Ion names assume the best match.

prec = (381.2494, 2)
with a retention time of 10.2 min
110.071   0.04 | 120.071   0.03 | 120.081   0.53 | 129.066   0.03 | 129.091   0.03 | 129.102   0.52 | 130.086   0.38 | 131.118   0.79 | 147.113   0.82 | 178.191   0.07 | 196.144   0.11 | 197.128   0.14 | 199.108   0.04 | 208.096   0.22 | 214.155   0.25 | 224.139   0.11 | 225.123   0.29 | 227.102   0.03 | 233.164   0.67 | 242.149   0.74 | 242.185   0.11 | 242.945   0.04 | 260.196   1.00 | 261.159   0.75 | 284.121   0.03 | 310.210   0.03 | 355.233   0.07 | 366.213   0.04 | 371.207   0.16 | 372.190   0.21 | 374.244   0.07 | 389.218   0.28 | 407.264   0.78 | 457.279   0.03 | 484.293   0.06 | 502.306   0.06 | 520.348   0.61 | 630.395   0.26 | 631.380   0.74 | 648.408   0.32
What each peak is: 147.113 y(1), 260.196 y(2), 520.348 y(4), 648.408 y(6), 242.149 b(3), 389.218 b(4), 502.306 b(5), 129.102 y(1)-H2O, 130.086 y(1)-NH3, 242.185 y(2)-H2O, 631.380 y(6)-NH3, 224.139 b(3)-H2O, 371.207 b(4)-H2O, 484.293 b(5)-H2O, 214.155 a(3), 129.066 internal AG, 233.164 internal FI-CO, 261.159 internal FI, 374.244 internal FII, 120.081 F immonium
Possible sequences:
1. IAGFIIK (confidence 95%)
PTMs: none
Formula: C38H64N8O8
Explained intensity: 71%
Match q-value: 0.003
Neutral mass: 760.484 Da
Order taken from the database: A2-G3

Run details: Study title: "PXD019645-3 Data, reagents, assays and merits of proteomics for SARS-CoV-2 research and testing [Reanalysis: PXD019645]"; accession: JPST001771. Experimental condition: material: cells. Proteins were proteolysed with trypsin. Acquired on Orbitrap Fusion Lumos.